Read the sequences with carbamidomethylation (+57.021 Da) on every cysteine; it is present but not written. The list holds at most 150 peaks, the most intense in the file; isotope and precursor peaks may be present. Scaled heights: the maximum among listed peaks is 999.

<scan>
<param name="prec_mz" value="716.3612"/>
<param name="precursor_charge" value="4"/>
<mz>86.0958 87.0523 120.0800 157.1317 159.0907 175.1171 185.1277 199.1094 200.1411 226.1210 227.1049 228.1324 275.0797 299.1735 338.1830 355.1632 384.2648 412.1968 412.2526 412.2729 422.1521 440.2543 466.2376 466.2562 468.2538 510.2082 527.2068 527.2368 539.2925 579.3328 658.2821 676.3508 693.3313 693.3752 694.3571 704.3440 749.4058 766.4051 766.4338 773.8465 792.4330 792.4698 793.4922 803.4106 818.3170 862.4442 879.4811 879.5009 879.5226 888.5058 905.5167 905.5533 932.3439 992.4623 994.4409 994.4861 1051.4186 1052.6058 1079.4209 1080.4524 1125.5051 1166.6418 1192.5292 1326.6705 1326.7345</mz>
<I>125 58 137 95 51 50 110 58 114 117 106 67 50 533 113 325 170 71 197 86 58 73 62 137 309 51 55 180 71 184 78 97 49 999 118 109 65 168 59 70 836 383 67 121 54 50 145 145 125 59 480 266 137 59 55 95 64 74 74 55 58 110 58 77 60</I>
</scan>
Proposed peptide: ALNIPEQLPQWDMCNFLVNLQYR (high)
Chemical formula: C129H196N34O36S2
Calculated mass: 2861.3993 Da
Matched intensity: 61%
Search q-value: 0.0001
Protein: Lysosomal protective protein (CTSA, P10619)
Organism: Homo sapiens
Neutral mass: 2861.416 Da
Order not shown by the fragments: A1-L2, P5-Q7, P9-M13
Fragment matches: 175.12: y1; 338.18: y2; 466.24: y3; 579.33: y4; 693.38: y5; 792.43: y6; 905.52: y7; 1052.61: y8; 1166.64: y9; 1326.67: y10; 992.46: y15²⁺; 185.13: b2; 299.17: b3; 412.25: b4; 766.41: b7; 879.50: b8; 676.35: y5-NH3; 888.51: y7-NH3; 157.13: a2; 199.11: internal PE-CO; 200.14: internal LN-CO; 226.12: internal PQ; 227.10: internal PE; 228.13: internal LN; 275.08: internal CN; 355.16: internal PEQ; 412.20: internal PQW; 422.15: internal CNF; 86.10: immonium L/I; 120.08: immonium F; 159.09: immonium W

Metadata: Sample organism: Homo sapiens. The sample was digested using trypsin. Run on TripleTOF 5600.